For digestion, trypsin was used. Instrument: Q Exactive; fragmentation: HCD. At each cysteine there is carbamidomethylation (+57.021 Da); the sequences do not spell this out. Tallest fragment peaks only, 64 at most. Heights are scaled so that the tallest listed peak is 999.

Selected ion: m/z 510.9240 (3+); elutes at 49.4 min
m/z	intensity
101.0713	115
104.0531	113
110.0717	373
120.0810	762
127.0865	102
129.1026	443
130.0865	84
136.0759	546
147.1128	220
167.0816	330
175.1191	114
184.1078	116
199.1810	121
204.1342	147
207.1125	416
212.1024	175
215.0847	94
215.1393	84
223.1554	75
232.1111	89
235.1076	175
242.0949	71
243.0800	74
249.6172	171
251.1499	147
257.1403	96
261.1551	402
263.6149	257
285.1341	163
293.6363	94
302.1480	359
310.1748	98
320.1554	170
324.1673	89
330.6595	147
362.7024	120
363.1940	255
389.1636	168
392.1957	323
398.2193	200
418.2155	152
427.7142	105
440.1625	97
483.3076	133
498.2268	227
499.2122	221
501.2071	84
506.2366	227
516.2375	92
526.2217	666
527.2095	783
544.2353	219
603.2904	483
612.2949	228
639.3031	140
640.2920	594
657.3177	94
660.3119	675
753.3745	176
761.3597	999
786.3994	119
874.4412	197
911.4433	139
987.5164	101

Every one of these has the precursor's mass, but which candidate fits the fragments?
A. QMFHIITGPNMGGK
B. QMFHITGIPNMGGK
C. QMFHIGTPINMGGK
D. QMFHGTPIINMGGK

The answer is QMFHIITGPNMGGK, option A. Totals of matched b and y ions: 14 for A, 11 for B, 9 for C and 7 for D.

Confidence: very strong
Matched peaks:
y1: 147.1128
y2: 204.1342
y3: 261.1551
y4: 392.1957
y5: 506.2366
y6: 603.2904
y6 2+: 302.1480
y7: 660.3119
y7 2+: 330.6595
y8: 761.3597
y9: 874.4412
y10: 987.5164
b4: 544.2353
b5: 657.3177
y1-H2O: 129.1026
y1-NH3: 130.0865
y6-NH3 2+: 293.6363
b2-H2O: 242.0949
b2-NH3: 243.0800
b3-H2O: 389.1636
b4-H2O: 526.2217
b4-NH3: 527.2095
b4-H2O 2+: 263.6149
b5-H2O: 639.3031
b5-NH3: 640.2920
b5-H2O 2+: 320.1554
b6-NH3: 753.3745
b7-NH3 2+: 427.7142
b8-NH3: 911.4433
a1: 101.0713
a2: 232.1111
a4: 516.2375
internal-PN-CO: 184.1078
internal-PN: 212.1024
internal-IT: 215.1393
internal-HI-CO: 223.1554
internal-HI: 251.1499
internal-FH-CO: 257.1403
internal-FH: 285.1341
internal-FHI: 398.2193
imm M: 104.0531
imm H: 110.0717
imm F: 120.0810